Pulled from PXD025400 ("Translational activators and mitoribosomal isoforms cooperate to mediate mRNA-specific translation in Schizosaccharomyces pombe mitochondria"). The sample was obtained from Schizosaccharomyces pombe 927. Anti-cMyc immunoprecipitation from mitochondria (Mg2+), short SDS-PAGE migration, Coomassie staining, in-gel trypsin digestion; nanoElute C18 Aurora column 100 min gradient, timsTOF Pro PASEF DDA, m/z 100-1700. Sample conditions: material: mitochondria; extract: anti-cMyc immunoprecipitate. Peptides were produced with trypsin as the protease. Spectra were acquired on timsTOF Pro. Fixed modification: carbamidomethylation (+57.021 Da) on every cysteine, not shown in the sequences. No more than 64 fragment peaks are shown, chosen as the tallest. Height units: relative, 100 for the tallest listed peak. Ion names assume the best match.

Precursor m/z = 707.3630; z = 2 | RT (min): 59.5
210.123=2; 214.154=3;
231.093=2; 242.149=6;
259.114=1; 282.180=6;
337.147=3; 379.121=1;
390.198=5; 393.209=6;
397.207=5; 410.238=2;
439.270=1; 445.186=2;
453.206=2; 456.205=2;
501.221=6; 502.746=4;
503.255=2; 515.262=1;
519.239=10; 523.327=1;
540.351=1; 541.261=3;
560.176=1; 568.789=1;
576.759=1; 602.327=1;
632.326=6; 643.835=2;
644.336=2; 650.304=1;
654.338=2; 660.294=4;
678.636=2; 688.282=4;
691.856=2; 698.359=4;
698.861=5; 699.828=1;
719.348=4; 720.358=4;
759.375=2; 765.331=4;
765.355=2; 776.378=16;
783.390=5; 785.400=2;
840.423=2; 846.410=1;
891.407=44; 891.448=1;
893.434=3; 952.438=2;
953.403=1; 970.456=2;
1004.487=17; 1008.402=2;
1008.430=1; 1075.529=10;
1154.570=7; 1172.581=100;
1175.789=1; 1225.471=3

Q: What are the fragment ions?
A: 390.198 = y4; 519.239 = y5 +E; 632.326 = y6 +I; 719.348 = y7 +S; 776.378 = y8 +G; 891.407 = y9 +N(deam); 1004.487 = y10 +I; 502.746 = y10²⁺; 1075.529 = y11 +A; 1172.581 = y12 +P; 242.149 = b2 +QI; 410.238 = b4 +PA; 523.327 = b5 +I; 501.221 = y5-H2O; 1154.570 = y12-H2O; 393.209 = b4-NH3; 214.154 = a2; 698.359 = precursor-H2O²⁺; 698.861 = precursor-NH3²⁺; 282.180 = internal IPA; 397.207 = internal PAIN(deam); 541.261 = internal PAIN(deam)GS

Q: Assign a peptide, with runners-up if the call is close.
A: QIPAIN(deam)GSIEGEGK [99%]

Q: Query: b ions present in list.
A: b2, b4 and b5.

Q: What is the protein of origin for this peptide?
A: Probable dihydrolipoyllysine-residue succinyltransferase component of 2-oxoglutarate dehydrogenase complex, mitochondrial (kgd2, O94681), residues 292 to 305.

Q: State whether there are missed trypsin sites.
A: None.